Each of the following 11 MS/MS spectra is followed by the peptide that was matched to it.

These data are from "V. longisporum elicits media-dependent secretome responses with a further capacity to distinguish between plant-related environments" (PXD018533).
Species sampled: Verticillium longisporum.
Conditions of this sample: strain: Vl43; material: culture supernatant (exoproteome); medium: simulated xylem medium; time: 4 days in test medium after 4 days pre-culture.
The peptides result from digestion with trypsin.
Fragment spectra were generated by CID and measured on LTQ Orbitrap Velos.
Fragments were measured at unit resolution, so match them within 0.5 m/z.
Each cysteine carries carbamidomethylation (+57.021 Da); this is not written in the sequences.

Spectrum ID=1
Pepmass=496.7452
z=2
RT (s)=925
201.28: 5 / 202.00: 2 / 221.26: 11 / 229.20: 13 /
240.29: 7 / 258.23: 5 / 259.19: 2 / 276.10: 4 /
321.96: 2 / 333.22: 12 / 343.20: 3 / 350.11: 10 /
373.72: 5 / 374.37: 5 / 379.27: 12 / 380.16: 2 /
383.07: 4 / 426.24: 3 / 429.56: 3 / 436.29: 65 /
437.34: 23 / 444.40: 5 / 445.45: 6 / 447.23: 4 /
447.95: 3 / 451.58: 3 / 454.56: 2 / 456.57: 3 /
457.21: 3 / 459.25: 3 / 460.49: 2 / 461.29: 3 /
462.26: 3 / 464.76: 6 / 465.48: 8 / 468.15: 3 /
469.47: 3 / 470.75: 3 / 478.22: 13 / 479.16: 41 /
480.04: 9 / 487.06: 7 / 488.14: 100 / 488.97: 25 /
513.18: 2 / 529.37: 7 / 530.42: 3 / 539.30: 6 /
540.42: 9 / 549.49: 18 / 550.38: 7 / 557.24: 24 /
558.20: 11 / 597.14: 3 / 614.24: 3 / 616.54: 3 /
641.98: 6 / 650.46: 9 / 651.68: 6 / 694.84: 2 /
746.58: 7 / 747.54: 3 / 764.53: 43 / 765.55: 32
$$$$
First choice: VENTLGGM[+15.9949]R
Posterior probability: 99%
Close rivals: none
Calculated monoisotopic mass: 991.4757 Da
Precursor mass error: +0.2 ppm
Intensity explained: 54%
Precursor neutral mass: 991.476 Da
Residues whose order the peaks leave open: V1-E2, G7-R9
Explained peaks: 488.14 p-H2O++, 436.29 y4, 764.53 y7, 557.24 b5, 437.34 y4 iso1, 549.49 y5, 229.20 b2, 379.27 y3, 558.20 b5 iso1, 540.42 b5-NH3, 650.46 y6, 550.38 y5 iso1, 539.30 b5-H2O, 201.28 a2, 444.40 b4, 426.24 b4-H2O, 343.20 b3, 380.16 y3 iso1

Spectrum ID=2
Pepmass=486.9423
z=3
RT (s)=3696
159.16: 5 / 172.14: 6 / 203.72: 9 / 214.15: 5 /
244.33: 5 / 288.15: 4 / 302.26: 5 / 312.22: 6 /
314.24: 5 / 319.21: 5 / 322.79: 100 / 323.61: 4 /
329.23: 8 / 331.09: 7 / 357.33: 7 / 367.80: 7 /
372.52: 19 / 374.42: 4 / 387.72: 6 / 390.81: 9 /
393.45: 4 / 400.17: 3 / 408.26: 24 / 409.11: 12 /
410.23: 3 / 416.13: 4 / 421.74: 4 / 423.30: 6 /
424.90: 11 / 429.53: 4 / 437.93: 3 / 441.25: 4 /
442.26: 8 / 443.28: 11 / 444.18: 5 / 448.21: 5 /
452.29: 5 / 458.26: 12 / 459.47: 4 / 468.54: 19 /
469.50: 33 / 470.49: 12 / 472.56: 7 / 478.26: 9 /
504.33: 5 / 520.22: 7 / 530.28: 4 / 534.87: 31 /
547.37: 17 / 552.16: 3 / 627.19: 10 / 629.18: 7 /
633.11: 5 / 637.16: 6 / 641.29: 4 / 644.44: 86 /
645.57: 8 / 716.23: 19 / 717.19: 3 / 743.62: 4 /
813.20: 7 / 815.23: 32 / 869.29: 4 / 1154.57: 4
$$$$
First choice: DAGFIIVVPFAPGR
Posterior probability: 99%
Close rivals: none
Calculated monoisotopic mass: 1457.8031 Da
Precursor mass error: +1.4 ppm
Intensity explained: 55%
Precursor neutral mass: 1457.805 Da
Residues whose order the peaks leave open: D1-F4, P12-R14
Explained peaks: 322.79 y6++, 644.44 y6, 815.23 b8, 534.87 y10++, 408.26 b8++, 372.52 y7++, 716.23 b7, 547.37 y5, 627.19 y6-NH3, 478.26 y9++, 645.57 y6 iso1, 329.23 y3, 214.15 y2-H2O, 504.33 b5, 159.16 a2, 421.74 y8++, 400.17 y4, 717.19 b7 iso1

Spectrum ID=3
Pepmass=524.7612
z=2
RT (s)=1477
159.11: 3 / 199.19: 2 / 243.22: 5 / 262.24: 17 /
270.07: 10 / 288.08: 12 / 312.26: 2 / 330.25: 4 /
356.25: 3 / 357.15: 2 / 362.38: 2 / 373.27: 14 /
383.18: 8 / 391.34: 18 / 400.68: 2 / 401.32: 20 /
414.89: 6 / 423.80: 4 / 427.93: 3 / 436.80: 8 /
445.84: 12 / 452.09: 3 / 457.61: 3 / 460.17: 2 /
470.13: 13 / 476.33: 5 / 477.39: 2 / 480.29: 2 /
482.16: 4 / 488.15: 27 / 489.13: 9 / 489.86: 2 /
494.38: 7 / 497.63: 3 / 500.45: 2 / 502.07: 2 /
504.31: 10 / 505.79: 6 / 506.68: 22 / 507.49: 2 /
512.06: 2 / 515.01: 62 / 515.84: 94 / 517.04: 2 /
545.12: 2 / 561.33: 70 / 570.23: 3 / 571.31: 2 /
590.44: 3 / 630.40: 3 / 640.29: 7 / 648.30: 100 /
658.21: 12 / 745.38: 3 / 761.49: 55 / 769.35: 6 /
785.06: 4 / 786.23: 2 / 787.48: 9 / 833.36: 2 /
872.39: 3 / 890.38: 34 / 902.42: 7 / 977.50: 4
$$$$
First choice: ASELSGLEDK
Posterior probability: 99%
Close rivals: none
Calculated monoisotopic mass: 1047.5084 Da
Precursor mass error: -0.5 ppm
Intensity explained: 74%
Precursor neutral mass: 1047.508 Da
Residues whose order the peaks leave open: none
Explained peaks: 648.30 y6, 515.84 p-H2O++, 561.33 y5, 761.49 y7, 890.38 y8, 488.15 b5, 401.32 b4, 391.34 y3, 262.24 y2, 373.27 a4 or y3-H2O, 470.13 b5-H2O, 288.08 b3, 658.21 b7, 445.84 y8++, 270.07 b3-H2O, 504.31 y4, 787.48 b8, 489.13 b5 iso1, 383.18 b4-H2O, 902.42 b9, 640.29 b7-H2O, 769.35 b8-H2O, 977.50 y9, 872.39 y8-H2O, 159.11 b2

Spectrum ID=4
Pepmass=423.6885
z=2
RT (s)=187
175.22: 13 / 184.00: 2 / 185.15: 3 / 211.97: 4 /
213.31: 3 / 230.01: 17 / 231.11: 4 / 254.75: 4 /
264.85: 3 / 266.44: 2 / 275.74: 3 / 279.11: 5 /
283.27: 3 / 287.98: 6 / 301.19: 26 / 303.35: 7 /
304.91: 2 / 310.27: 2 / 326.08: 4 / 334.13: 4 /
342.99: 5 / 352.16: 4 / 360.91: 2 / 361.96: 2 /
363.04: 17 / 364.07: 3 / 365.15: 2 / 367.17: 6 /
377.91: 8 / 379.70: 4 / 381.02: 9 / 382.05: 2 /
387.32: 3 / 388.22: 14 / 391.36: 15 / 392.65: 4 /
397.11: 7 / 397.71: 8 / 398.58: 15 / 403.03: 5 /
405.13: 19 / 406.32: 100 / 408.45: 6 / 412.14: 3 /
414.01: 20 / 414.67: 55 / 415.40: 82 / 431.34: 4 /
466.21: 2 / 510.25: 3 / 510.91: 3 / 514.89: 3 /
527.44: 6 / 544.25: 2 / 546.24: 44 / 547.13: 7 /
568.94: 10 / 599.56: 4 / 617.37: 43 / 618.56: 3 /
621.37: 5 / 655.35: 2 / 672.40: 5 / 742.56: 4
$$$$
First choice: DNADQQR
Posterior probability: 99%
Close rivals: none
Calculated monoisotopic mass: 845.3628 Da
Precursor mass error: -0.4 ppm
Intensity explained: 36%
Precursor neutral mass: 845.362 Da
Residues whose order the peaks leave open: D1-N2
Explained peaks: 414.67 p-H2O++, 546.24 y4, 617.37 y5, 301.19 b3, 230.01 b2, 388.22 a4, 175.22 y1, 547.13 y4 iso1, 303.35 y2, 672.40 b6, 431.34 y3, 283.27 b3-H2O, 618.56 y5 iso1, 655.35 b6-NH3, 544.25 b5

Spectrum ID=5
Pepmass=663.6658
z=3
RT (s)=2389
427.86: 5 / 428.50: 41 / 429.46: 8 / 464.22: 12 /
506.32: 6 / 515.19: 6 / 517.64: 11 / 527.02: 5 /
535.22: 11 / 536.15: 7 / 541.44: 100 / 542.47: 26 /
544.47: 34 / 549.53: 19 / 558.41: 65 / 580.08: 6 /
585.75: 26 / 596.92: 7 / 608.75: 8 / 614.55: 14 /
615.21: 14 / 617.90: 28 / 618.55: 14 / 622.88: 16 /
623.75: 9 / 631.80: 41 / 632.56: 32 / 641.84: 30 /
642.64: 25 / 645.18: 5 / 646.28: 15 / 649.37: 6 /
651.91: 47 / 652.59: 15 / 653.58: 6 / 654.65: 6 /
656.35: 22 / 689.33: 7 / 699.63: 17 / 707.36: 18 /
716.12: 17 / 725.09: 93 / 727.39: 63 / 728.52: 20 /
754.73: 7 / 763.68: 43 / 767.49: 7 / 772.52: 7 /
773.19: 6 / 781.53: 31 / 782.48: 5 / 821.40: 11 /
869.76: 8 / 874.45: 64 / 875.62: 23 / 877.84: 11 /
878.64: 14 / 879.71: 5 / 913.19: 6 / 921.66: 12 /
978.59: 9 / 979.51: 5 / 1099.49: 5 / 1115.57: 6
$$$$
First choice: FSNDKDLTGHFADLPVGR
Posterior probability: 99%
Close rivals: none
Calculated monoisotopic mass: 1987.9752 Da
Precursor mass error: +0.2 ppm
Intensity explained: 65%
Precursor neutral mass: 1987.976 Da
Residues whose order the peaks leave open: N3-D4, L7-T8, P15-R18
Explained peaks: 541.44 y5, 725.09 b13++, 558.41 b10++, 874.45 y8, 727.39 y7, 763.68 y14++, 631.80 b11++, 428.50 y12+++, 781.53 b14++, 641.84 y12++, 542.47 y5 iso1, 585.75 y16+++ or y11++, 875.62 y8 iso1, 656.35 y6, 728.52 y7 iso1, 707.36 b6, 699.63 y13++, 622.88 b11-H2O++, 921.66 y17++, 464.22 b4, 535.22 y10++, 877.84 y16++, 978.59 b9, 689.33 b6-H2O, 772.52 b14-H2O++, 506.32 y9++, 1115.57 b10, 979.51 b9 iso1

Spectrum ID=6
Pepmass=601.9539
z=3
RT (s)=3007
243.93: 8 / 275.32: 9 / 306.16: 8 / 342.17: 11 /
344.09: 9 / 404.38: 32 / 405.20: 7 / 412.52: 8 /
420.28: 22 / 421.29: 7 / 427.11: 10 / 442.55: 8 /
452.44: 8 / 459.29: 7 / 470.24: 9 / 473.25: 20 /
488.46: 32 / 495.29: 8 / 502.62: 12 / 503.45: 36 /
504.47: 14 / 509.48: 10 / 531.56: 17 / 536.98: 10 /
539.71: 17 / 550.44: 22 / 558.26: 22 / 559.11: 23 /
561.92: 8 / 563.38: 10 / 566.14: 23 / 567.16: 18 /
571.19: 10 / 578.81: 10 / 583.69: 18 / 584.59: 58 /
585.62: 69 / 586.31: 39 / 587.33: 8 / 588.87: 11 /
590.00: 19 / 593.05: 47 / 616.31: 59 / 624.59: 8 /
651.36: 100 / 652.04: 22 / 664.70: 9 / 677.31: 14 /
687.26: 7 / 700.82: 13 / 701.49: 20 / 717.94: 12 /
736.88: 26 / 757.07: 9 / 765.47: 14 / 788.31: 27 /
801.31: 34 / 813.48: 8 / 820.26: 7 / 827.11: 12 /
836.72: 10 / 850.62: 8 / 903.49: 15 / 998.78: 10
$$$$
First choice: FM[+15.9949]SNEYDLTALVEAGK
Posterior probability: 99%
Close rivals: none
Calculated monoisotopic mass: 1802.8397 Da
Precursor mass error: +0.1 ppm
Intensity explained: 40%
Precursor neutral mass: 1802.840 Da
Residues whose order the peaks leave open: F1-Y6, L8-T9, G15-K16
Explained peaks: 651.36 b11++, 585.62 b10-H2O++, 616.31 y6, 503.45 y5, 801.31 b14++, 404.38 y4, 788.31 b6, 559.11 b9++, 550.44 b9-H2O++, 903.49 b7, 765.47 b13++, 504.47 y5 iso1, 700.82 b12++, 275.32 y3, 687.26 y7, 405.20 y4 iso1

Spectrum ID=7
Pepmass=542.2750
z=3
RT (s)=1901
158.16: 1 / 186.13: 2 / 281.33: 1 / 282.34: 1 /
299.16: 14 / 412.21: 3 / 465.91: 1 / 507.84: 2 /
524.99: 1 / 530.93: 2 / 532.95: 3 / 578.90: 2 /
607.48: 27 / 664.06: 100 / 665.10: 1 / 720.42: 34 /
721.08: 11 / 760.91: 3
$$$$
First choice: NAIIGADQIEGVHCK
Posterior probability: 90%
Close rivals: none
Calculated monoisotopic mass: 1623.8039 Da
Precursor mass error: -0.4 ppm
Intensity explained: 87%
Precursor neutral mass: 1623.803 Da
Residues whose order the peaks leave open: N1-A2, G5-K15
Explained peaks: 664.06 y12++, 720.42 y13++, 607.48 y11++, 299.16 b3, 412.21 b4, 532.95 b11-H2O++, 186.13 b2

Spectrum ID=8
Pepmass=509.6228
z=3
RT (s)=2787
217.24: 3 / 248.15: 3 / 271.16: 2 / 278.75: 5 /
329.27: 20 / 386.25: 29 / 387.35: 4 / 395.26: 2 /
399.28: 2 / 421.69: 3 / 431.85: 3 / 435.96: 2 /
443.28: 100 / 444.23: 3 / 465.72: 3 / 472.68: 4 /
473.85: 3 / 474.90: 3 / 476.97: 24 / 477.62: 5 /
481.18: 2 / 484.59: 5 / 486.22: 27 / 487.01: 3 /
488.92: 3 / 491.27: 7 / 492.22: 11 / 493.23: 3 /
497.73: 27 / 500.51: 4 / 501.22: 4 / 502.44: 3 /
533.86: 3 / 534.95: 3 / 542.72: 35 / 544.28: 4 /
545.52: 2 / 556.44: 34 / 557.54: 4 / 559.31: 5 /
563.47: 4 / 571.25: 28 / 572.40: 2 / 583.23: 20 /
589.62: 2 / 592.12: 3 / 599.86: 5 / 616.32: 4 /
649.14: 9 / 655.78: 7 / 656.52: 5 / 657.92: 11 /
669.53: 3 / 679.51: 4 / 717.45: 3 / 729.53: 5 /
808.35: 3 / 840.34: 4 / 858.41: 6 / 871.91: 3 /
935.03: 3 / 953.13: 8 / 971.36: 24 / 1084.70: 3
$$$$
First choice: IVGEALSSTILGGGPR
Posterior probability: 99%
Close rivals: none
Calculated monoisotopic mass: 1525.8464 Da
Precursor mass error: +0.1 ppm
Intensity explained: 62%
Precursor neutral mass: 1525.847 Da
Residues whose order the peaks leave open: I1-V2, G3-E4, A5-L6, S7-T9, G14-R16
Explained peaks: 443.28 y5, 542.72 b11++, 556.44 y6, 386.25 y4, 571.25 b12++, 486.22 b10++, 971.36 b10, 583.23 b6, 329.27 y3, 657.92 y14++, 649.14 y14-H2O++, 858.41 b9, 387.35 y4 iso1, 557.54 y6 iso1, 1084.70 b11, 444.23 y5 iso1, 669.53 y7, 399.28 b4

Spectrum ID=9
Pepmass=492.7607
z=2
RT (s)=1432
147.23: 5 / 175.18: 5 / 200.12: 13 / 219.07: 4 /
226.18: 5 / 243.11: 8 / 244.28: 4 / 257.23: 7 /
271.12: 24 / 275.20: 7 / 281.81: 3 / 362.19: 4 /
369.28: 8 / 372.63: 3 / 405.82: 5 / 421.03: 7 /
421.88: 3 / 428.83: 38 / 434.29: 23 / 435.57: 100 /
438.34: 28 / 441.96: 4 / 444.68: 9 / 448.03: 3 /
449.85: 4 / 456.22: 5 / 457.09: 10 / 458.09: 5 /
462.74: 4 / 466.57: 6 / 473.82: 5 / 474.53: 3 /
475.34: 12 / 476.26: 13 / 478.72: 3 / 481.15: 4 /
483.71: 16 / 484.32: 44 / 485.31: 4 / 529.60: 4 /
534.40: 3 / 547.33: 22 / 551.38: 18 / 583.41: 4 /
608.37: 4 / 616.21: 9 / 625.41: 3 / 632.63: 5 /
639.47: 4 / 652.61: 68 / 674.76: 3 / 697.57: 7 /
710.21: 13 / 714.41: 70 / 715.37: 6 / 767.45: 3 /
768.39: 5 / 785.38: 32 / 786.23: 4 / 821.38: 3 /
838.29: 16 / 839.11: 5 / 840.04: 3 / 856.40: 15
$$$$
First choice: GAAAYLYQK
Posterior probability: 99%
Close rivals: none
Calculated monoisotopic mass: 983.5076 Da
Precursor mass error: -0.8 ppm
Intensity explained: 48%
Precursor neutral mass: 983.507 Da
Residues whose order the peaks leave open: G1-A2
Explained peaks: 714.41 y5, 428.83 y7++, 785.38 y6, 438.34 y3, 271.12 b4, 434.29 b5, 547.33 b6, 551.38 y4, 838.29 b8, 483.71 p-H2O++, 856.40 y7, 200.12 b3, 710.21 b7, 243.11 a4, 275.20 y2, 257.23 y2-H2O, 715.37 y5 iso1, 839.11 b8 iso1, 147.23 y1, 768.39 y6-NH3, 786.23 y6 iso1, 534.40 y4-NH3, 821.38 b8-NH3

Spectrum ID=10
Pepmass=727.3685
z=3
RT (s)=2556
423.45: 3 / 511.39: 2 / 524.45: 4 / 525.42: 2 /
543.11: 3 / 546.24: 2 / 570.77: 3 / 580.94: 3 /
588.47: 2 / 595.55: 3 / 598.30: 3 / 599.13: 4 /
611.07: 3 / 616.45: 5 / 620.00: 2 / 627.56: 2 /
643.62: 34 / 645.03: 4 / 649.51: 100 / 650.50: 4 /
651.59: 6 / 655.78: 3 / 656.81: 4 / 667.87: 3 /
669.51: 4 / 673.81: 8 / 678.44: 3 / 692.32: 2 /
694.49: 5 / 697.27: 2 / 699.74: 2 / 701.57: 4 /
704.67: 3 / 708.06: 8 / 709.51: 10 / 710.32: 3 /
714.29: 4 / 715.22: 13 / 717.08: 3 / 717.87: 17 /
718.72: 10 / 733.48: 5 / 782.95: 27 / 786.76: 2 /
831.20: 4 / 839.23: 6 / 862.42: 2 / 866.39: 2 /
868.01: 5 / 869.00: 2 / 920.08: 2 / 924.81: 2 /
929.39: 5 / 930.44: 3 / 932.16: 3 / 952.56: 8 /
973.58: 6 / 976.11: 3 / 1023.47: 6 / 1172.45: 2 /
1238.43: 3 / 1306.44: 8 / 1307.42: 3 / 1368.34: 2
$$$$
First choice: FSPNGLVPPAITGM[+15.9949]HNGDAIR
Posterior probability: 90%
Close rivals: none
Calculated monoisotopic mass: 2179.0844 Da
Precursor mass error: -0.3 ppm
Intensity explained: 51%
Precursor neutral mass: 2179.084 Da
Residues whose order the peaks leave open: F1-S2, P3-N4, G5-L6, P8-G13, M14-R21
Explained peaks: 649.51 y19+++, 643.62 y19-H2O+++, 782.95 y15++, 715.22 b7, 952.56 a10, 973.58 y19++, 616.45 b6, 733.48 y14++, 929.39 y8, 868.01 y17++, 930.44 y8 iso1

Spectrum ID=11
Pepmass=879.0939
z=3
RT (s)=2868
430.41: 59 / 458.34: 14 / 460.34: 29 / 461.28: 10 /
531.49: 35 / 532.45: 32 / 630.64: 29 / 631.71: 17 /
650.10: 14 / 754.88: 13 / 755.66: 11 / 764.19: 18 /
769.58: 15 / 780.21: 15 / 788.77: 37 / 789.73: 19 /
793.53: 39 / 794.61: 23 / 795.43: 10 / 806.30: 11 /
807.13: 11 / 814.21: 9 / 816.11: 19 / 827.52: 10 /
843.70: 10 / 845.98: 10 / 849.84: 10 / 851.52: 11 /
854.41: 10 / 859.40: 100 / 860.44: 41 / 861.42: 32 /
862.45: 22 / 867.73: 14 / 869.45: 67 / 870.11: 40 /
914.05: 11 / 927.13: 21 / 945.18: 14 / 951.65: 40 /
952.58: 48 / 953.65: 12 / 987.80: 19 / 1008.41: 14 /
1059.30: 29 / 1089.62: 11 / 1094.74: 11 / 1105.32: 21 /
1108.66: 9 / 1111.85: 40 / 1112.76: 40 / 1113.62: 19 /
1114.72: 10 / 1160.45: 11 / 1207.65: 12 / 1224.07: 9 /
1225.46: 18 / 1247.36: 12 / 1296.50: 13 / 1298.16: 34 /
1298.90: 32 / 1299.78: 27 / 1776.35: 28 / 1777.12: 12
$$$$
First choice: SLQQYYLYTSDNTAQPPSFIGNK
Posterior probability: 90%
Close rivals: none
Calculated monoisotopic mass: 2634.2602 Da
Precursor mass error: -0.1 ppm
Intensity explained: 25%
Precursor neutral mass: 2634.260 Da
Residues whose order the peaks leave open: S1-Y5, D11-Q15, P16-K23
Explained peaks: 859.40 y8, 430.41 y8++, 860.44 y8 iso1, 870.11 y16++, 788.77 y15++, 1059.30 b8, 927.13 y17++, 1008.41 y18++, 1247.36 b10, 1160.45 b9